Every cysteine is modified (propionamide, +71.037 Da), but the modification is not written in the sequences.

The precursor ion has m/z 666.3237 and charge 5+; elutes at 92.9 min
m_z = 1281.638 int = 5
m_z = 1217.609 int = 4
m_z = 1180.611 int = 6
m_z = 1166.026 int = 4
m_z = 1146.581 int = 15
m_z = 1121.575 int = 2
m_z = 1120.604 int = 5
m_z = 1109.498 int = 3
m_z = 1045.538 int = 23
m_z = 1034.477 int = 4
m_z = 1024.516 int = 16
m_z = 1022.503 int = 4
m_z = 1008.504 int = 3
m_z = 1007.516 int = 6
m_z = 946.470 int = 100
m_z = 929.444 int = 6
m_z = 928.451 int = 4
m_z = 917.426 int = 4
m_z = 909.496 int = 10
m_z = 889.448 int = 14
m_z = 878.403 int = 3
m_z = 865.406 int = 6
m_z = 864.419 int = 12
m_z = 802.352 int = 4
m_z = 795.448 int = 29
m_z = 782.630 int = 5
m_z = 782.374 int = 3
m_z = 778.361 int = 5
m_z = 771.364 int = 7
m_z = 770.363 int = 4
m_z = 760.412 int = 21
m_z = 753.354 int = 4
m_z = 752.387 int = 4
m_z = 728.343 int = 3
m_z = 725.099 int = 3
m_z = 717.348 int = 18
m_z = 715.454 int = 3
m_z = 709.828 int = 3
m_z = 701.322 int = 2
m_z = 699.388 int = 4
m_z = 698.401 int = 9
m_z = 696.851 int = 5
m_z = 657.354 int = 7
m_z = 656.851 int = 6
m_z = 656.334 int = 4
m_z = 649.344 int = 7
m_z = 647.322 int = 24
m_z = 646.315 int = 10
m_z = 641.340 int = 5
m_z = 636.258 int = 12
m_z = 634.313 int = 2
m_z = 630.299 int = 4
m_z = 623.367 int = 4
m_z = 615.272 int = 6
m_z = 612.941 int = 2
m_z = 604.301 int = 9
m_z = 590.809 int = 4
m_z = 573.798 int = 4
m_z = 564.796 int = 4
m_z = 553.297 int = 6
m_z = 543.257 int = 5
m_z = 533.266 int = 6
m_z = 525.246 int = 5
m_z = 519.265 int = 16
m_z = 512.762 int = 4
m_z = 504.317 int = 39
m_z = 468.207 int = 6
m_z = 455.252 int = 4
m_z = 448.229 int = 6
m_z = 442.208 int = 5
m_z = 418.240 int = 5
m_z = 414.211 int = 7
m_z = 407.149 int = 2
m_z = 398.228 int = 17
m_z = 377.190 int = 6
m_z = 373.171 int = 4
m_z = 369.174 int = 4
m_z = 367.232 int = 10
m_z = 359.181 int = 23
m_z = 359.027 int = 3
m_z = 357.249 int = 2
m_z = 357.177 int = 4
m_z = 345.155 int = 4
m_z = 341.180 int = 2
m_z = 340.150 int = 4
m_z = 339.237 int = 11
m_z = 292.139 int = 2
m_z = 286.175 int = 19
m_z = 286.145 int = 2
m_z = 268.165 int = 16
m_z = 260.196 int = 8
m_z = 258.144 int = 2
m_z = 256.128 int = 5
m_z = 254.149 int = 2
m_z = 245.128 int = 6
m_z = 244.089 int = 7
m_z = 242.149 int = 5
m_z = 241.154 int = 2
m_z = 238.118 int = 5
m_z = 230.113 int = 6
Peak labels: y2 +IK at 260.196 | y4 +PF at 504.317 | y6 +GH at 698.401 | y7 +P at 795.448 | y7^2+ at 398.228 | y8 +N at 909.496 | y8^2+ at 455.252 | y9 +D at 1024.516 | y9^2+ at 512.762 | y11 +GV at 1180.611 | y11^2+ at 590.809 | y12 +T at 1281.638 | y12^2+ at 641.340 | y17^3+ at 647.322 | y10-H2O^2+ at 553.297 | y13-NH3^2+ at 696.851 | b5-NH3 at 615.272 | internal PTG-H2O at 238.118 | internal PTG at 256.128 | internal TGV at 258.144 | internal PGH at 292.139 | internal TGW at 345.155 | internal LDQ at 357.177 | internal TGVD at 373.171 | internal PTGW at 442.208 | internal PTGWT at 543.257 | internal PGHPFI at 649.344
Suggested sequence: LCDKTTPTGWTLDQCIQTGVDNPGHPFIK
Est. probability: 90%
Alternative assignments: none
Chemical formula: C146H227N39O46S2 | Error: -7.3 ppm | Share of listed intensity explained: 30% | Bond coverage: 9 of 28 | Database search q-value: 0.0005 | From protein: Creatine kinase U-type, mitochondrial (CKMT1A, P12532) | Location: 75-103 | Organism: Homo sapiens | Neutral mass: 3326.582 Da

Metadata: Sample origin: Homo sapiens. Recorded for this sample: material: brain tissue, Brodmann area 39; extract: sarkosyl-insoluble fraction; clinical group: corticobasal degeneration. Proteins were subjected to digestion with trypsin. Acquired on Q Exactive HF with HCD.